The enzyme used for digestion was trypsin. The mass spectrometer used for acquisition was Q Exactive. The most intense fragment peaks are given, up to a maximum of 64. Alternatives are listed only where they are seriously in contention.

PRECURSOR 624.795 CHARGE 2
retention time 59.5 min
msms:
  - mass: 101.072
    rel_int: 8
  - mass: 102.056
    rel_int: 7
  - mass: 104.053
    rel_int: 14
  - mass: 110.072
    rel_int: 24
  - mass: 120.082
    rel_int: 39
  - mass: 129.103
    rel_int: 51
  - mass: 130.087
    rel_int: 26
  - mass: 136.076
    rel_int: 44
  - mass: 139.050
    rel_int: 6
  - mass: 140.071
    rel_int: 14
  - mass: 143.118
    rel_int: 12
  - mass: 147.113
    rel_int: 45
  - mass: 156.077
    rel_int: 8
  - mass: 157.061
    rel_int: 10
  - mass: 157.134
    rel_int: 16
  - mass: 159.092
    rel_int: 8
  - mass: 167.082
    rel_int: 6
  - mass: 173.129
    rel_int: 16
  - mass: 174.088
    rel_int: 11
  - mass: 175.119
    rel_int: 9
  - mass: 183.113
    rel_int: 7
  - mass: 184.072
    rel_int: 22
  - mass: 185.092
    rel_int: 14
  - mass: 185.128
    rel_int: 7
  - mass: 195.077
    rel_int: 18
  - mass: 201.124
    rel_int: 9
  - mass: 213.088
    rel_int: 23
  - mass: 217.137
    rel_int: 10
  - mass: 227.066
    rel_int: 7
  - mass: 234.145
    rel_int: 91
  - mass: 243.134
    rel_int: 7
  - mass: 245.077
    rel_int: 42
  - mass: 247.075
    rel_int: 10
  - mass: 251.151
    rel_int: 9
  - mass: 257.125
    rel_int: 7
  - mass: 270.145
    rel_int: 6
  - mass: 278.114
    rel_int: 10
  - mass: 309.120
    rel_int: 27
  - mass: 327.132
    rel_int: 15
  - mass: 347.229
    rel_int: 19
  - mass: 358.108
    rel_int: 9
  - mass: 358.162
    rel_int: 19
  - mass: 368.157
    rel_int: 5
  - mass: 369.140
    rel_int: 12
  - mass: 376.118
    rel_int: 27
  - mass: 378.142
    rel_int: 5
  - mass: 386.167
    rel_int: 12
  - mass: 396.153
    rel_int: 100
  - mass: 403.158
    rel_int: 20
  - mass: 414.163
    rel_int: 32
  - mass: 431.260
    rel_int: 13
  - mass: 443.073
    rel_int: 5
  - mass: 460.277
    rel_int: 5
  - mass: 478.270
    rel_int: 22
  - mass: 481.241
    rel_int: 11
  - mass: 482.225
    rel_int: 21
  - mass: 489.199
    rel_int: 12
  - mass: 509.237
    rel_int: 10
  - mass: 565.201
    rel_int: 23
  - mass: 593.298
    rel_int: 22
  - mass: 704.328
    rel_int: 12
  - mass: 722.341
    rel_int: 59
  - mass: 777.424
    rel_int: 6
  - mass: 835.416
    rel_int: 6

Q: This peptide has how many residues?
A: It has 11 residues.

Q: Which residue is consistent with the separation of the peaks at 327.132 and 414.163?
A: With a residue mass of 87.032, serine (S) matches the gap of 87.031.

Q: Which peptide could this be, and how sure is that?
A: {"[-17.0265]-QTNSIEDMISK": 0.99}

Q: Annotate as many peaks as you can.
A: 101.072 -> immonium Q, 102.056 -> immonium E, 104.053 -> immonium M, 129.103 -> y1-H2O, 130.087 -> y1-NH3, 147.113 -> y1, 173.129 -> int(SI-CO), 183.113 -> int(SI-H2O), 185.092 -> a2, 195.077 -> b2-H2O, 201.124 -> int(SI), 213.088 -> b2, 227.066 -> int(ED-H2O), 234.145 -> y2, 243.134 -> int(IE), 245.077 -> int(ED), 247.075 -> int(DM), 309.120 -> b3-H2O, 327.132 -> b3, 347.229 -> y3, 358.108 -> int(EDM-H2O), 358.162 -> int(IED), 376.118 -> int(EDM), 386.167 -> a4, 396.153 -> b4-H2O, 414.163 -> b4, 478.270 -> y4, 489.199 -> int(IEDM), 509.237 -> b5-H2O, 593.298 -> y5, 704.328 -> y6-H2O, 722.341 -> y6